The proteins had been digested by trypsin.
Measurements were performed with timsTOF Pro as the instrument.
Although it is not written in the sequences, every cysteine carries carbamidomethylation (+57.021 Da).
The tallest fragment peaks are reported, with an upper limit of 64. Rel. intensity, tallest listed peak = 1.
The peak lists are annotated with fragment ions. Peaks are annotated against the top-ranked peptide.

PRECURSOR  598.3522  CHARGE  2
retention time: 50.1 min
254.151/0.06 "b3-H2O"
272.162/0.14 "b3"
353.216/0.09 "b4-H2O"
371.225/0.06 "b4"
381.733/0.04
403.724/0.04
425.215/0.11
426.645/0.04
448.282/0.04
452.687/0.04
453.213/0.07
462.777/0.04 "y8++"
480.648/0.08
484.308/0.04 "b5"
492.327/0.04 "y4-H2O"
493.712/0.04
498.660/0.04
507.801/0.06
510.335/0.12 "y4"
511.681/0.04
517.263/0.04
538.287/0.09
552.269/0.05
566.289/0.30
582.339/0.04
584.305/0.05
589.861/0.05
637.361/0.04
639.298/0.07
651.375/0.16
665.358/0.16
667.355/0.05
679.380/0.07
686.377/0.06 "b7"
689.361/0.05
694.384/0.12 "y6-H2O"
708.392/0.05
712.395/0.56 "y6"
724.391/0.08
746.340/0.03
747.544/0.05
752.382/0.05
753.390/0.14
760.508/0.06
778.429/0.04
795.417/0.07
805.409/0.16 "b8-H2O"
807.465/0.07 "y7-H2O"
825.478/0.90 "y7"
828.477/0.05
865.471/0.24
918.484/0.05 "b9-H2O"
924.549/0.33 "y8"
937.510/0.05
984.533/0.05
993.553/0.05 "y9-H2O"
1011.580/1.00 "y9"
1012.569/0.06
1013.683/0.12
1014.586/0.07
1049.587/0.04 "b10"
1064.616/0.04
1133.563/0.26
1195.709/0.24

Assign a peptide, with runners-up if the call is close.
ALSVIDSHLLK - high, 99%

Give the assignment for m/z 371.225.
The identity of the m/z 371.225 peak is b4: the first 4 residues (ALSV), charge 1+.